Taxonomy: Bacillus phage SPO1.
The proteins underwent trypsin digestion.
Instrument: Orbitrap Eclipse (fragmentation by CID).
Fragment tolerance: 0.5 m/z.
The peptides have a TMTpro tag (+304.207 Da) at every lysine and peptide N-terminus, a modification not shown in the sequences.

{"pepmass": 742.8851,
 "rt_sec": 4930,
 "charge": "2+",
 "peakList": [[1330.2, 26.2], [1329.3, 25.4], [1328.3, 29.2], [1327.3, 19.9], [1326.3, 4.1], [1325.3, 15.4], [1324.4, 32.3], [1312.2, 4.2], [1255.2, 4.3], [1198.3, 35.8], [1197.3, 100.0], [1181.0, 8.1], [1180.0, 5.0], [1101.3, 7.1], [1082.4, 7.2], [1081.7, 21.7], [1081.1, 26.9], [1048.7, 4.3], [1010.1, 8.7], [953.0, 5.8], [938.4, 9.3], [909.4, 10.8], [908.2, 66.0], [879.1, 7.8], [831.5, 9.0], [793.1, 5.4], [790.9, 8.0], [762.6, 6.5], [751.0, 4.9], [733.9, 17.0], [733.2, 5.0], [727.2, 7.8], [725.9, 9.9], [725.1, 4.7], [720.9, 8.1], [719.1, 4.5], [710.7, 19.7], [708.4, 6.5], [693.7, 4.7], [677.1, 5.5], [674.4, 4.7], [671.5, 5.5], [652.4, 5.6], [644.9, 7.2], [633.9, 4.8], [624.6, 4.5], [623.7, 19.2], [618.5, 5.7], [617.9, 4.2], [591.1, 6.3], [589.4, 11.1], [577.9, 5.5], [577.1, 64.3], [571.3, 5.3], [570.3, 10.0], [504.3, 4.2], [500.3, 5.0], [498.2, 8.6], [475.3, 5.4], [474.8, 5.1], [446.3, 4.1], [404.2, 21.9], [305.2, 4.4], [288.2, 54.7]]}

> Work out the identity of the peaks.
y2 288.2
y5 577.1
y9 1010.1
y10 1081.1
b1 404.2
b2 475.3
b3 589.4
b5 793.1
b6 908.2
b8 1082.4
b9 1197.3
a4 708.4
parent-H2O^2 733.9
b9 13C 1198.3

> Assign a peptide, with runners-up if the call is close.
* VANFGDSSDLR (99%)

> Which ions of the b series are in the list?
b1, b2, b3, b5, b6, b8 and b9.